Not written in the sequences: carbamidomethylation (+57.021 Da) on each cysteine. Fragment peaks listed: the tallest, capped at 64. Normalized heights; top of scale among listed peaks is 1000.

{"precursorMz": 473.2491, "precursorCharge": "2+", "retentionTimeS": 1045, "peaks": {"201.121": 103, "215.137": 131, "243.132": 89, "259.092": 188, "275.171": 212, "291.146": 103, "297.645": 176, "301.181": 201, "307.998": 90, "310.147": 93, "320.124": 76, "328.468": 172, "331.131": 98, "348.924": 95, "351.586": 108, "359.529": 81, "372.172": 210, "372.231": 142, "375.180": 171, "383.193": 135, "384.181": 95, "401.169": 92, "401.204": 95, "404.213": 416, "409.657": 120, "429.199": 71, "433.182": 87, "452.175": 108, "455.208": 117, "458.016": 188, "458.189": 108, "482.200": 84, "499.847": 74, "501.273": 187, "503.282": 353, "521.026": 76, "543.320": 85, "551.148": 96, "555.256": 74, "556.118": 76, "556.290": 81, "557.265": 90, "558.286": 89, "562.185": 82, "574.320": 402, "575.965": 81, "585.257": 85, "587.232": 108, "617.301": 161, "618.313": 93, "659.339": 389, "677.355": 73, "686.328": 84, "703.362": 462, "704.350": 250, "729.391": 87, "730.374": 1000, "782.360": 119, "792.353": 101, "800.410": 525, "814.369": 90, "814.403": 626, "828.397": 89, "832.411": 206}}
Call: LEQ(deam)AVEAGK 99%
Modified residues: deamidation on Q3
Chemical formula: C40H68N10O16
Share of listed intensity explained: 32%
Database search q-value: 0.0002
Source protein: Large ribosomal subunit protein uL15 (rplO, B8H4F3)
Location: 82-90
Protein's organism: Caulobacter vibrioides
Neutral mass: 944.484 Da
Residues whose order the peaks leave open: A7-K9
Marked peaks: 215.137 = a2, 243.132 = b2, 275.171 = y3, 372.172 = b3, 404.213 = y4, 429.199 = internal EQ(deam)AV, 503.282 = y5, 574.320 = y6, 686.328 = y7-NH3, 703.362 = y7, 782.360 = b8-NH3, 814.403 = y8-H2O, 832.411 = y8

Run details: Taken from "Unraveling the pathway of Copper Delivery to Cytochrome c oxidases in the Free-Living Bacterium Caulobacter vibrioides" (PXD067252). Sample from Caulobacter vibrioides NA1000. Conditions of this sample: strain: NA1000; material: whole cells. The protease used was trypsin. Instrument | timsTOF Pro.